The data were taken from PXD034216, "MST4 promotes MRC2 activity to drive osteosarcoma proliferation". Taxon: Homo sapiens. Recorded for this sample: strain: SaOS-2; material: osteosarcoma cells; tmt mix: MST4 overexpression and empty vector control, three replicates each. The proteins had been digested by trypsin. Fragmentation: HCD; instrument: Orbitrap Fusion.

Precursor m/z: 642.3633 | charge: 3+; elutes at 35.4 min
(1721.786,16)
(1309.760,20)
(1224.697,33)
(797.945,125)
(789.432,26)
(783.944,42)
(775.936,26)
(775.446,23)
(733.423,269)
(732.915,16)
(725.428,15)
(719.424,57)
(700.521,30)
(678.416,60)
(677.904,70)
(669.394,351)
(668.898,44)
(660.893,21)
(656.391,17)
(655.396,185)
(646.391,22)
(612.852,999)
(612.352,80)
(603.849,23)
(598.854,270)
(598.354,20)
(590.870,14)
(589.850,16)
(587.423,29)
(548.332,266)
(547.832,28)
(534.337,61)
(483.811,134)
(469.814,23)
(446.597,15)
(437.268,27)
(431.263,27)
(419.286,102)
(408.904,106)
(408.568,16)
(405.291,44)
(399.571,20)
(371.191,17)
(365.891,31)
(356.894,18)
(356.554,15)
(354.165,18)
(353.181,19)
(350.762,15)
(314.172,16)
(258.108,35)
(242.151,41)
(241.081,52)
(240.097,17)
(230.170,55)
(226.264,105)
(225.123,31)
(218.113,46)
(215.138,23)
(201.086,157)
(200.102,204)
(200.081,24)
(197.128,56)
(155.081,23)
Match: [+229.1629]-K[+229.1629]LHEEEIQELQA (confidence 99%)
Modifications: a TMT 6/10/11-plex tag on the N-terminus and a TMT 6/10/11-plex tag on K1
Calculated monoisotopic mass: 1924.0671 Da
Matched intensity: 62%
Backbone bonds with an ion: 10 of 11
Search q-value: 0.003
Precursor neutral mass: 1924.068 Da
Termini: one end was not made by the enzyme
Order not shown by the fragments: Q11-A12
Labelled peaks:
200.102	y2-H2O
201.086	y2-NH3
218.113	y2
230.170	whole tag
240.097	QE-H2O internal
242.151	IQ internal
258.108	QE internal
314.172	y3-NH3
350.762	b2^2
353.181	EIQ-H2O internal
371.191	EIQ internal
419.286	b3^2
483.811	b4^2
548.332	b5^2
587.423	b1
603.849	b6-H2O^2
612.852	b6^2
669.394	b7^2
733.423	b8^2
789.432	b9-NH3^2
797.945	b9^2
1224.697	b6